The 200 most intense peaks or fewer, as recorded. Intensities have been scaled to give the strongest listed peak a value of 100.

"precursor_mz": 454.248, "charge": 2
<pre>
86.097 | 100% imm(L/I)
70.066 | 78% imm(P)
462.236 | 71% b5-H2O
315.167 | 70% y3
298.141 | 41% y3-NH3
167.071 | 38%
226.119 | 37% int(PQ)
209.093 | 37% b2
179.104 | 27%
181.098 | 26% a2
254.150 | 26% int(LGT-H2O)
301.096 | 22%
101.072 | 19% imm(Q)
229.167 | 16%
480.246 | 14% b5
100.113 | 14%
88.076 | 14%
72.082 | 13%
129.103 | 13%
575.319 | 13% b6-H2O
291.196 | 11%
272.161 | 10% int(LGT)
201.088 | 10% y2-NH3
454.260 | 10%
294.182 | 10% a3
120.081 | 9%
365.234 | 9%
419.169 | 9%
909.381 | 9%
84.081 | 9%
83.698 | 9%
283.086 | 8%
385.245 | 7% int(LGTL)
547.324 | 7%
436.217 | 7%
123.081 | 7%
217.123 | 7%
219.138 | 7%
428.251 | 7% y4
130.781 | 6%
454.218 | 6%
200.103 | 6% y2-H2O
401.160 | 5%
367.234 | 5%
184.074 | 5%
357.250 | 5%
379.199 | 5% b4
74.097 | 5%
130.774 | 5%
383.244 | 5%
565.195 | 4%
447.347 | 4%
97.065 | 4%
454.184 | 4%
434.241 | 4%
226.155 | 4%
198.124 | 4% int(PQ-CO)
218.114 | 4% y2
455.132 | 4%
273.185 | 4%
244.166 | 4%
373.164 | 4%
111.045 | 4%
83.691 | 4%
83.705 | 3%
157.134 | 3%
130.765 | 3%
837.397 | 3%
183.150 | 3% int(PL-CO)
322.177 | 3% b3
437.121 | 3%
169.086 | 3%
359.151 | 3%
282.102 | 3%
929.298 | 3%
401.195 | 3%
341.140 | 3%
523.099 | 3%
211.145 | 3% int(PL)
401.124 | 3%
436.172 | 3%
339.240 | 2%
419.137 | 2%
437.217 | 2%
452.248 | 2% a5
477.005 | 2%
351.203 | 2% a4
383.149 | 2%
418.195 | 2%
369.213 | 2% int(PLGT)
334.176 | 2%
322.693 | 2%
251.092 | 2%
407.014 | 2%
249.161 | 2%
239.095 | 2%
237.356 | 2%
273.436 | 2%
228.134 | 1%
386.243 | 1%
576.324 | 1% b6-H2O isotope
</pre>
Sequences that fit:
1. (pyro)-QPLGTLPQA, probability 99%
Formula: C41H66N10O13
Monoisotopic mass: 906.4811 Da
Bonds covered: 6 of 8
Protein: Poly(U)-binding-splicing factor PUF60 (PUF60, Q9UHX1)
Position in protein: 362-370
Species: Homo sapiens
Observed mass: 906.481 Da
Stretches of unproven order: Q1-P2, Q8-A9

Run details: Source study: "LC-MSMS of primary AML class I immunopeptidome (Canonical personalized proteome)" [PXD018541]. Taxonomy: Homo sapiens. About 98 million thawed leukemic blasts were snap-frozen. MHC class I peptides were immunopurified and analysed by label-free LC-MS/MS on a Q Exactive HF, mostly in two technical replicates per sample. Conditions of this sample: material: leukemic blasts; clinical group: acute myeloid leukemia; extract: MHC class I peptides. Enzyme field: none; sample not digested. The mass spectrometer used for acquisition was Q Exactive HF.